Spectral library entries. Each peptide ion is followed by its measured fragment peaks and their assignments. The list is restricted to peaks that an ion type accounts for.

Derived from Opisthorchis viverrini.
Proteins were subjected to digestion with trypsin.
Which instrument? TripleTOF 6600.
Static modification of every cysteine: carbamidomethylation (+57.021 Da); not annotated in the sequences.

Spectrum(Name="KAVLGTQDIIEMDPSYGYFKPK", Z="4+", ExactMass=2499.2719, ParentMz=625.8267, masses=[129.103, 136.076, 244.169, 299.205, 368.163, 372.258, 722.338, 739.408, 787.878, 813.449, 902.468, 908.509, 989.523, 1086.563, 1332.640, 1461.676], heights=[20, 67, 35, 20, 20, 20, 22, 28, 67, 53, 27, 20, 64, 100, 60, 62], ion=["y1-H2O", "Imm-Y", "y2", "b3", "internal GYF", "y3", "y12-H2O 2+", "y6", "y13 2+", "b8", "y7", "b9-H2O", "y8", "y9", "y11", "y12"])
Estimated confidence: 0.99